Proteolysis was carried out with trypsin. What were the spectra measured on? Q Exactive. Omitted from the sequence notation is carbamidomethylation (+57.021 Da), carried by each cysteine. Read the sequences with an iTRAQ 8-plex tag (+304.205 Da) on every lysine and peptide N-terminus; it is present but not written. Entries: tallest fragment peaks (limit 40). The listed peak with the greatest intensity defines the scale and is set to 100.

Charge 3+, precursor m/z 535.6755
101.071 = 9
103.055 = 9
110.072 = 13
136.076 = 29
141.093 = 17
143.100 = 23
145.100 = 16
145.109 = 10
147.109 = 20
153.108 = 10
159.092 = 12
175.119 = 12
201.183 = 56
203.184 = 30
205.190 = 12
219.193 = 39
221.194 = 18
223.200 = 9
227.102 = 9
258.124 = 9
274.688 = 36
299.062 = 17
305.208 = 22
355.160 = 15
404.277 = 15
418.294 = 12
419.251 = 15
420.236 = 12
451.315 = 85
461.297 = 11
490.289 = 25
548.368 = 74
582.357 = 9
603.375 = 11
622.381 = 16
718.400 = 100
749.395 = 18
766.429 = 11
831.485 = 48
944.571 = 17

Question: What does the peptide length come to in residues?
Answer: Length: 9 residues.

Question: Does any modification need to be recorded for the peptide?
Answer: No modifications to list.

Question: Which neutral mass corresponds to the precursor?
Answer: In daltons, 1604.005, from (m/z − 1.00728) × 3.

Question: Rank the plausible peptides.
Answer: NALDLLLPK
Estimated confidence: 99%
Lower-ranked matches: nothing close

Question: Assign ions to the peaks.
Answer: 718.400 (b4) | 451.315 (y1) | 548.368 (y2) | 831.485 (b5) | 274.688 (y2^2) | 490.289 (b2) | 305.208 (whole tag) | 944.571 (b6) | 419.251 (b1) | 603.375 (b3)

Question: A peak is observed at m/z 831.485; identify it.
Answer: The signal at m/z 831.485 corresponds to b5, namely the first 5 residues (NALDL), charge 1+.

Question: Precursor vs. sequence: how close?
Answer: A theoretical m/z of 535.6780 puts the error at -4.7 ppm.

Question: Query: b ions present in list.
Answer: b1, b2, b3, b4, b5 and b6.

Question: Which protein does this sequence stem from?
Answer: Adenylosuccinate lyase (ADSL, P30566), residues 126 to 134.